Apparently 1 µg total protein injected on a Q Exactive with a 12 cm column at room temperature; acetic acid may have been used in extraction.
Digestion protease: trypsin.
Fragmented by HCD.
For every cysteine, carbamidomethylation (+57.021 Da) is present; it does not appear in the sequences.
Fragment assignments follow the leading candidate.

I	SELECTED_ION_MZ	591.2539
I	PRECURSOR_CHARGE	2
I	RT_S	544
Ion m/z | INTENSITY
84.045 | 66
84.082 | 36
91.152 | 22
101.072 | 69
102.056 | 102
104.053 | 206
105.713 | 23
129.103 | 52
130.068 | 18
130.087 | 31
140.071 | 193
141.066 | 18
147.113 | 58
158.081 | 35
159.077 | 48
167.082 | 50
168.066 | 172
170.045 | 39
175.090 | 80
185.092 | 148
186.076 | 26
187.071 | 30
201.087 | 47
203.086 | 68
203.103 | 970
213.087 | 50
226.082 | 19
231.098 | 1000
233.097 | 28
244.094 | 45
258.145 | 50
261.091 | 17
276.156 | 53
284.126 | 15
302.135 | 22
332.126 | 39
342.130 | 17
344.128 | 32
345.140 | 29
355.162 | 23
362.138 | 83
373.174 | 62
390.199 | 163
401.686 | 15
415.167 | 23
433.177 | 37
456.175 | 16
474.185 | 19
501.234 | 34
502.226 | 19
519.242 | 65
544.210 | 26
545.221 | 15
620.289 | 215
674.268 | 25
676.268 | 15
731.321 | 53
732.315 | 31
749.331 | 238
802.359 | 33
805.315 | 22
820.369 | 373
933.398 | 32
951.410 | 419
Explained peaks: 231.10: b2 | 203.10: a2 | 951.41: y8 | 820.37: y7 | 749.33: y6 | 620.29: y5 | 104.05: Imm-M | 390.20: y3 | 102.06: Imm-E | 362.14: b3 | 175.09: internal MA-CO | 203.09: internal MA | 84.05: Imm-E-H2O | 519.24: y4 | 373.17: y3-NH3 | 147.11: y1 | 276.16: y2 | 731.32: y6-H2O | 129.10: y1-H2O | 213.09: b2-H2O | 258.15: y2-H2O | 201.09: internal AE | 244.09: internal EN | 332.13: internal EMA | 433.18: b4 | 84.08: Imm-K-NH3 | 501.23: y4-H2O | 802.36: y7-H2O | 933.40: y8-H2O | 344.13: b3-H2O | 130.09: y1-NH3 | 345.14: internal TEN | 233.10: internal EM-CO | 544.21: b5-H2O | 415.17: b4-H2O | 302.14: y5-NH3++ | 474.19: internal ETEN | 226.08: internal EN-H2O | 261.09: internal EM | 401.69: y7-H2O++
Assignment: TEMAETENEK
Assignment confidence: confident, 99%
Mods: none
Share of listed intensity explained: 82%
Bonds covered: 8 of 9
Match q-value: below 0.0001
Order taken from the database: T1-E2